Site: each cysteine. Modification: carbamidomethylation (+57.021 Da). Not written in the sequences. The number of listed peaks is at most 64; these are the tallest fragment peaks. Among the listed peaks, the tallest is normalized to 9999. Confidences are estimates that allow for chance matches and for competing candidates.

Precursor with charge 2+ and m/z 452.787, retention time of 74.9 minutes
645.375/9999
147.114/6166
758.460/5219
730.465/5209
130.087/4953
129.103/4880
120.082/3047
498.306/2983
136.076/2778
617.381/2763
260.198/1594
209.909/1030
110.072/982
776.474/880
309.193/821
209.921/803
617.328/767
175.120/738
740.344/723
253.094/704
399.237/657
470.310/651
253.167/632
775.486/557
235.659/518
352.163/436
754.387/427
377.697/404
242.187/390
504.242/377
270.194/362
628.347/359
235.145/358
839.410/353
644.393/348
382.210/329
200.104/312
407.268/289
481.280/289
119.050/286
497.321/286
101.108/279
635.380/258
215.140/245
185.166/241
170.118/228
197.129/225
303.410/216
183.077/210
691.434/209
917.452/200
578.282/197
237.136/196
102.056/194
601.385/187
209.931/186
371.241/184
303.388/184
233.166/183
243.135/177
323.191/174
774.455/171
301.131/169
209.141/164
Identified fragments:
y1	147.11
y2	260.20
y3	407.27
y5	635.38
b2	270.19
b3	399.24
b4	498.31
b5	645.38
b5(2+)	323.19
b6	758.46
y1-H2O	129.10
y1-NH3	130.09
y2-H2O	242.19
y6-NH3	774.46
b2-NH3	253.17
b3-NH3	382.21
b4-NH3	481.28
b5-NH3	628.35
a3	371.24
a4	470.31
a5	617.38
a6	730.47
imm(K)	101.11
imm(E)	102.06
imm(F)	120.08
Match: LREVFLK (confidence 0.99)
Modifications: none
Theoretical neutral mass: 903.5542 Da
Bond coverage: 5 of 6
Residues whose order the peaks leave open: L1-R2
Likely interfering peptide: AQLEYHLEAER, charge 3, m/z 453.56; its peaks: y1 175.12, b2 200.10, y4 504.24, y5 617.33, y6 754.39, y7 917.45

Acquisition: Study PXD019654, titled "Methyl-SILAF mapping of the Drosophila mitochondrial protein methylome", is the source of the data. Source species: Drosophila melanogaster. Proteolysis: trypsin. Fragmentation type: HCD.